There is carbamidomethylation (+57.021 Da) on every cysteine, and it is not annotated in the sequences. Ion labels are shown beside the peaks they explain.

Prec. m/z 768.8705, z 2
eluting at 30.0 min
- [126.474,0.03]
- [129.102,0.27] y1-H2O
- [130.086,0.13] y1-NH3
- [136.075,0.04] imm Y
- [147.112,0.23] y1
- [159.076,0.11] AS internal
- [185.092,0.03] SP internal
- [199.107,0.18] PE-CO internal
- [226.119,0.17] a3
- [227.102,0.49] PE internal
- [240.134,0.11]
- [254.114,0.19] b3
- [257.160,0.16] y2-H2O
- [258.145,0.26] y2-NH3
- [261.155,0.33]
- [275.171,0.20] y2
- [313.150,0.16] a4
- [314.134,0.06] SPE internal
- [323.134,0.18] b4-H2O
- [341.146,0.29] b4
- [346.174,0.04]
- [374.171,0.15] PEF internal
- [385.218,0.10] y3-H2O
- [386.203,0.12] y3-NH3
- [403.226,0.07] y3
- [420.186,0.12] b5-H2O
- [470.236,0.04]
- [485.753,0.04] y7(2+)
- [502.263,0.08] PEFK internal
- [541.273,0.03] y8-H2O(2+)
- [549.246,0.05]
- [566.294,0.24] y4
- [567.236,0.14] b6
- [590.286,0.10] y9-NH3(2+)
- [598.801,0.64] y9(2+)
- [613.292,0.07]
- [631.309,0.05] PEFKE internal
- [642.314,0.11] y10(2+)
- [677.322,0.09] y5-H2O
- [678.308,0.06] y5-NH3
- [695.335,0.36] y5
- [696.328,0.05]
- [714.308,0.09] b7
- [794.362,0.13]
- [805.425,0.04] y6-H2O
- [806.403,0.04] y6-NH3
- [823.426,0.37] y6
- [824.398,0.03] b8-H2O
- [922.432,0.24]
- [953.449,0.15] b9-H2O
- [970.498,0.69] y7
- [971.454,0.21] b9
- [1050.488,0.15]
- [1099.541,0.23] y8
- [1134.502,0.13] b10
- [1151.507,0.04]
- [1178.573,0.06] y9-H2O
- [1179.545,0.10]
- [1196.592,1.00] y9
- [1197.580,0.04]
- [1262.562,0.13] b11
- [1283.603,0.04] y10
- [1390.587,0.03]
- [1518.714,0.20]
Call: [Gln->pyro-Glu]-QAASPEFKEYQQK
P(correct): 0.99
PTMs: cyclisation to pyroglutamate on the N-terminus; Share of listed intensity explained: 84%; Cleavages seen: 10 of 12; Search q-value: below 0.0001; Protein match: Serine hydroxymethyltransferase (SMACR_03713, A0A8S9A4H1); Position in protein: 390-402; Observed mass: 1535.726 Da

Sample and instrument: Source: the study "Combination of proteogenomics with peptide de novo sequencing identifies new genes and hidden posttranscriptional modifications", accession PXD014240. Species sampled: Sordaria macrospora. The sample: strain: R19027 (wild type); genotype: wild type; genome: PRJNA391581; material: mycelium; time: 7 days; medium: BMM liquid medium; method: trypsin digestion, pH 8. Cleavage enzyme: trypsin.